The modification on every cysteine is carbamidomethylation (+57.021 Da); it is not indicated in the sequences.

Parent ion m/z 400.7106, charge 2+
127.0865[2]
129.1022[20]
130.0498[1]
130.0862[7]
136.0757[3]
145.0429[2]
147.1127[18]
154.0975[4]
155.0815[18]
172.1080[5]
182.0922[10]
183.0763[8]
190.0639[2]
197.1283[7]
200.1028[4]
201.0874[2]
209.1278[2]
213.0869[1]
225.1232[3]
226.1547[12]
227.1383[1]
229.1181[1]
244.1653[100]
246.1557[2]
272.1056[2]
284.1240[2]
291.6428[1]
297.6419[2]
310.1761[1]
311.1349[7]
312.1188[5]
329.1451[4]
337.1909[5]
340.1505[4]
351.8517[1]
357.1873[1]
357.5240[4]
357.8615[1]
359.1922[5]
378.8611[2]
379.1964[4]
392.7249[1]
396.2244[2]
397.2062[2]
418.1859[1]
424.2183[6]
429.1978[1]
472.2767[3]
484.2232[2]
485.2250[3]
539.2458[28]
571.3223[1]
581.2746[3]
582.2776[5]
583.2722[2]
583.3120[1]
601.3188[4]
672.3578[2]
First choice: QAEIDPK
Est. probability: 99%
Next best: none
Modified residues: none; Precursor error: -1.2 ppm; Cleavages seen: 6 of 6; Protein match: Protein 4.1 homolog isoform X1 (LOC113494423, A0A7E5VJS5); Location: 1964-1970; Residues the ladder does not order: none
What each peak is: 147.1127 is y1, 244.1653 is y2, 359.1922 is y3, 472.2767 is y4, 601.3188 is y5, 672.3578 is y6, 200.1028 is b2, 329.1451 is b3, 129.1022 is y1-H2O, 130.0862 is y1-NH3, 226.1547 is y2-H2O, 227.1383 is y2-NH3, 583.3120 is y5-H2O, 182.0922 is b2-H2O, 183.0763 is b2-NH3, 311.1349 is b3-H2O, 312.1188 is b3-NH3, 424.2183 is b4-H2O, 539.2458 is b5-H2O, 172.1080 is a2, 201.0874 is int(AE), 213.0869 is int(DP), 229.1181 is int(ID), 429.1978 is int(AEID)

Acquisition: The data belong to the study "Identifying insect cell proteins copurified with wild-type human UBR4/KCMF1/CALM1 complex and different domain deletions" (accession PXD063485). The biological material was derived from Trichoplusia ni. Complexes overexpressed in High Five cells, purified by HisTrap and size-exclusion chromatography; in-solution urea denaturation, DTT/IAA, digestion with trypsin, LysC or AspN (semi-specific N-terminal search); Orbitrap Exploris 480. The sample: strain: High Five cells; material: purified recombinant human UBR4/KCMF1/CALM1 complex with copurified insect proteins; extract: HisTrap affinity and size-exclusion purification. Cleavage enzyme: trypsin. Peptides were fragmented with HCD and the spectra were recorded on Orbitrap Exploris 480.